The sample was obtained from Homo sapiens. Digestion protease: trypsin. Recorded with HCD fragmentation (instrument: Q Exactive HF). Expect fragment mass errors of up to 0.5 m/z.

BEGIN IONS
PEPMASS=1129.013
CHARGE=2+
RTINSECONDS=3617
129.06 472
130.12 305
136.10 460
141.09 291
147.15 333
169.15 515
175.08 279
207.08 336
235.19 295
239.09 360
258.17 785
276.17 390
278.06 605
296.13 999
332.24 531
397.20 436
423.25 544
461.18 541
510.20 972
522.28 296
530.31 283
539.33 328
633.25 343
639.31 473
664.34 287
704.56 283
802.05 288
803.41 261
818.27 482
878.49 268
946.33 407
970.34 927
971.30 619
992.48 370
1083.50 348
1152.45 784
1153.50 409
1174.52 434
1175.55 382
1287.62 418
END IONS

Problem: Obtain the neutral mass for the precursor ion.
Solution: M = (m/z − 1.00728) × 2 = 2256.011 Da.

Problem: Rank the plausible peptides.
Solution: SAHTC[+57.0215]FNQLDLPAYESFEK (prob. 0.99)

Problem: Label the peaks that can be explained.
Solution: y1-H2O+ at 129.06, Imm-Y at 136.10, b2-H2O+ at 141.09, y1+ at 147.15, y2+ at 276.17, b3-H2O+ at 278.06, b3+ at 296.13, b4+ at 397.20, y3+ at 423.25, y4+ at 510.20, b9++ at 530.31, y5+ at 639.31, b7+ at 818.27, b8+ at 946.33, y8+ at 970.34, y8+ isotope at 971.30, y9+ at 1083.50, b10+ at 1174.52, b10+ isotope at 1175.55, b11+ at 1287.62

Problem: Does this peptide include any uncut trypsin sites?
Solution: No, none.

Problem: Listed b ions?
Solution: b3, b4, b7, b8, b9, b10 and b11.

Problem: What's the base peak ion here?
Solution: mz=296.13; ion=b3+; description=the first 3 residues (SAH), charge 1+